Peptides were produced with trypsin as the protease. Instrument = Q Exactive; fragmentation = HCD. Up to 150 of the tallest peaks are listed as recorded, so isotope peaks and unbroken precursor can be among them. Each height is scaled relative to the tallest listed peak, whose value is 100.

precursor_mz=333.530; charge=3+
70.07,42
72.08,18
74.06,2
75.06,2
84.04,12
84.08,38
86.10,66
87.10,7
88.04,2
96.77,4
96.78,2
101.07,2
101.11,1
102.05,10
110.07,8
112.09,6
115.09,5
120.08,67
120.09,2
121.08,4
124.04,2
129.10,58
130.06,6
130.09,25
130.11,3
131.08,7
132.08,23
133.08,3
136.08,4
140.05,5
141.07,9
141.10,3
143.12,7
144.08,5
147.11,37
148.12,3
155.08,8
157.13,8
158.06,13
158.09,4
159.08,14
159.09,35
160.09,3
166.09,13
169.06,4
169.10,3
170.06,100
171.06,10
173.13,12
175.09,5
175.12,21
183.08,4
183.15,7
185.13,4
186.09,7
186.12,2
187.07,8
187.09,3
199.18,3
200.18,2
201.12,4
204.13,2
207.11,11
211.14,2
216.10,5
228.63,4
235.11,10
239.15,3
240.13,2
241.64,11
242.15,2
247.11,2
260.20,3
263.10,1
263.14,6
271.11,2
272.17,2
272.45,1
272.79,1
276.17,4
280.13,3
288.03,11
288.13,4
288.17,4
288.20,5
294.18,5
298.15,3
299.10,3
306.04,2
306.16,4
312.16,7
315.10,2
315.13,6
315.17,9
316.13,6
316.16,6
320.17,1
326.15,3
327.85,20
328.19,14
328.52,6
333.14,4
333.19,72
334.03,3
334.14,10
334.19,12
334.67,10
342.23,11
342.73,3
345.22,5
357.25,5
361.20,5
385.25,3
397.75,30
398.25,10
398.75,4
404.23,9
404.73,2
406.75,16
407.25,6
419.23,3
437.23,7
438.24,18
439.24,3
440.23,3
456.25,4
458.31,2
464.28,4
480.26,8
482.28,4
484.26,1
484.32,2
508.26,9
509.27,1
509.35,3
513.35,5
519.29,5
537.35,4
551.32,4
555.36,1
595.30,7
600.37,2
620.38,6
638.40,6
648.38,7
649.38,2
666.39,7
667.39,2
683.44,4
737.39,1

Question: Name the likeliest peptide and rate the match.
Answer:
- WEGIRPLK	99%

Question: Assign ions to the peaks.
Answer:
ion	m/z
immonium L/I	86.10
y1-H2O	129.10
immonium P	70.07
immonium K-NH3	84.08
y1	147.11
immonium W	159.09
y7-H2O²⁺	397.75
y1-NH3	130.09
precursor-NH3³⁺	327.85
y7²⁺	406.75
precursor-NH3³⁺ iso1	328.19
immonium E-H2O	84.04
y6²⁺	342.23
y7-H2O²⁺ iso1	398.25
immonium E	102.05
immonium L/I iso1	87.10
b2	316.13
precursor-NH3³⁺ iso2	328.52
immonium R-NH3	112.09
y7²⁺ iso1	407.25
b6-H2O²⁺	361.20
y3	357.25
y4	513.35
int(EGIR)	456.25
y7-H2O²⁺ iso2	398.75
a2	288.13
y6²⁺ iso1	342.73
immonium W iso1	160.09
y1-H2O iso1	130.11
y1 iso1	148.12
y2	260.20
y1²⁺	74.06
immonium K	101.11